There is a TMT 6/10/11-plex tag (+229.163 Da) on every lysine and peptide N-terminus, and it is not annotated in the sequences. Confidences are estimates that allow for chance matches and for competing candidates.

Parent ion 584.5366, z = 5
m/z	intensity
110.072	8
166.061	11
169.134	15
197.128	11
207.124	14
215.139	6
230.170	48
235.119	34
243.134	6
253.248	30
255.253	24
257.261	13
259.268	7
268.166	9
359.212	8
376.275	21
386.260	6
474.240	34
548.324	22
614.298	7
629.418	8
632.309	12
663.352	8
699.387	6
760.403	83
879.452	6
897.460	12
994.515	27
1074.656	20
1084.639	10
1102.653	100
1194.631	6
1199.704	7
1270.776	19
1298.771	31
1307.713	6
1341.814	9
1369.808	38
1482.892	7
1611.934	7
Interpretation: EN[Deamidated]GTLKPVAIELSLPHPDGDK
Confidence in the match: confident
Elemental formula: C122[13C]12H219N28[15N]3O40 | Theoretical neutral mass: 2917.6369 Da | Precursor mass error: +3.3 ppm | Matched intensity: 87% | Cleavages seen: 16 of 20 | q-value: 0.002 | Measured neutral mass: 2917.647 Da
Fragment matches:
m/z 376.275: y_1
m/z 548.324: y_3
m/z 663.352: y_4
m/z 760.403: y_5
m/z 897.460: y_6
m/z 994.515: y_7
m/z 1194.631: y_9
m/z 1307.713: y_10
m/z 359.212: b_1
m/z 474.240: b_2
m/z 632.309: b_4
m/z 1102.653: b_6
m/z 1199.704: b_7
m/z 1298.771: b_8
m/z 1369.808: b_9
m/z 1482.892: b_10
m/z 1611.934: b_11
m/z 879.452: y_6-H2O
m/z 614.298: b_4-H2O
m/z 1084.639: b_6-H2O
m/z 1074.656: a_6
m/z 1270.776: a_8
m/z 1341.814: a_9
m/z 169.134: int PV-CO
m/z 197.128: int PV
m/z 207.124: int PH-CO
m/z 215.139: int TL
m/z 235.119: int PH
m/z 243.134: int IE
m/z 268.166: int PVA
m/z 629.418: int GTLK
m/z 110.072: imm(H)
m/z 230.170: tag ion

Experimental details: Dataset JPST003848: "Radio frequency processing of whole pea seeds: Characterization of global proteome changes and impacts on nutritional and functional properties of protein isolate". The sample derives from Lathyrus oleraceus subsp. oleraceus. Conditions of this sample: material: seed protein isolate. Peptides were produced with trypsin as the protease. Note that the instrument was Q Exactive.